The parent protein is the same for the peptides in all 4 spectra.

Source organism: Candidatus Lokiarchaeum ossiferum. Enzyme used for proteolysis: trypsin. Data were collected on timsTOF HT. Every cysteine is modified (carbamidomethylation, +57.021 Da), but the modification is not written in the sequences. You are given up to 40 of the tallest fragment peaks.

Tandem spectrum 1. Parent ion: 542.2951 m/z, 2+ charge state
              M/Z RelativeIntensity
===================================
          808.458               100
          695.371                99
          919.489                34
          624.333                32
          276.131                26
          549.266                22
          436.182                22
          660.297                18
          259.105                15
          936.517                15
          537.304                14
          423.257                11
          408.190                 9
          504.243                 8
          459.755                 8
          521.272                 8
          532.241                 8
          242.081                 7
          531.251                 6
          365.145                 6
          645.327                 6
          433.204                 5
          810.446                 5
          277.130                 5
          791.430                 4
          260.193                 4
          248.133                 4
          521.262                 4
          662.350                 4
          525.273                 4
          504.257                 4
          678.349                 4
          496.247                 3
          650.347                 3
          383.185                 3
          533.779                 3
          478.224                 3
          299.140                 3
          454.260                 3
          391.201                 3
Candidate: FQIASNYLK [0.99]
Fragment matches: y7 at 808.458 | y6 at 695.371 | y8-NH3 at 919.489 | y5 at 624.333 | b2 at 276.131 | internal-ASNY at 436.182 | b2-NH3 at 259.105 | y8 at 936.517 | y4 at 537.304 | y3 at 423.257 | y8-H2O 2+ at 459.755 | internal-SNY at 365.145 | y7-NH3 at 791.430 | y2 at 260.193 | y6-NH3 at 678.349 | prec-NH3 2+ at 533.779

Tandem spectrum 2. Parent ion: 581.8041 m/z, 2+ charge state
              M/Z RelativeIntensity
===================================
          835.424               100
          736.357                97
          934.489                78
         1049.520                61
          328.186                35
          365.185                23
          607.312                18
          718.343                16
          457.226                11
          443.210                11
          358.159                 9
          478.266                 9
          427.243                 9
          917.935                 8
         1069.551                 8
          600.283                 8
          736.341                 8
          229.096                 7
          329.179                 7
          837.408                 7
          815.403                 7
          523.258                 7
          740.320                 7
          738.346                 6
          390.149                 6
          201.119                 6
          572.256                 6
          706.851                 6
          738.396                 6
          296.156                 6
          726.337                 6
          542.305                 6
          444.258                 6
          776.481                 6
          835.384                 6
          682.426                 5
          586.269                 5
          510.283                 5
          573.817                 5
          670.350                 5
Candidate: LDVVEELMSK [0.99]
Fragment matches: y7 at 835.424 | y6 at 736.357 | y8 at 934.489 | y9 at 1049.520 | b3 at 328.186 | y3 at 365.185 | y5 at 607.312 | y6-H2O at 718.343 | internal-VVEE at 457.226 | internal-DVVE at 443.210 | internal-VEE at 358.159 | y4 at 478.266 | a2 at 201.119

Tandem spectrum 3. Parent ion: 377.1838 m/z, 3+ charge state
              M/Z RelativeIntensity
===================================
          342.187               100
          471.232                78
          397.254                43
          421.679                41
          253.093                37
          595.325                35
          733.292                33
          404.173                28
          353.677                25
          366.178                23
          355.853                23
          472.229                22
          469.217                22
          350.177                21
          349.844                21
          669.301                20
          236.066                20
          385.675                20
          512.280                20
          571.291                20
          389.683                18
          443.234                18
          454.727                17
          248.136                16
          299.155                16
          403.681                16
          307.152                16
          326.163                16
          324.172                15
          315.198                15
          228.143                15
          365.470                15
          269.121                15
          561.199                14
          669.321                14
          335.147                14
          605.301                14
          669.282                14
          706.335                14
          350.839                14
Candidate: RANEM(+15.99)DHLK [0.98]
Fragment matches: b3 at 342.187 | b4 at 471.232 | y3 at 397.254 | b6 at 733.292 | internal-DHL at 366.178 | prec-CH4SO 3+ at 355.853 | y6-H2O 2+ at 385.675 | y4 at 512.280 | a4 at 443.234 | b3-H2O at 324.172 | b2 at 228.143

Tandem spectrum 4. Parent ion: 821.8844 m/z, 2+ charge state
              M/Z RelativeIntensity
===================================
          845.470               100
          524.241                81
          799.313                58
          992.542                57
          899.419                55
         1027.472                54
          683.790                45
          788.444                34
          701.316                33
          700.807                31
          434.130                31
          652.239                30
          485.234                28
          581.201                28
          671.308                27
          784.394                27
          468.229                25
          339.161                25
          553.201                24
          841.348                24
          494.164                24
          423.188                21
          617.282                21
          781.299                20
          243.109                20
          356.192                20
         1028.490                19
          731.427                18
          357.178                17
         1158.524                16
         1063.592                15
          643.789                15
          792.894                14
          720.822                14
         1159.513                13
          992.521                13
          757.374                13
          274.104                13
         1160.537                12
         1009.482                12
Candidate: ELNQMQDLFTEM(+15.99)K [0.99]
Fragment matches: y4 at 524.241 | y7 at 899.419 | y8 at 1027.472 | y11 2+ at 700.807 | b4 at 485.234 | y5 at 671.308 | y6 at 784.394 | b3-H2O at 339.161 | b7-H2O at 841.348 | y3 at 423.188 | internal-LNQ at 356.192 | b3 at 357.178 | y9 at 1158.524 | y10 2+ at 643.789 | y8-H2O at 1009.482

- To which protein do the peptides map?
  Uncharacterized protein (NEF87_004051, A0ABY6HWK5).

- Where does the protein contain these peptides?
  FQIASNYLK (267-275), ELNQMQDLFTEMK (294-306), RANEMDHLK (377-385), LDVVEELMSK (433-442).

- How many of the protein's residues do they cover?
  The protein has 488 residues and they cover 41 of them (8%).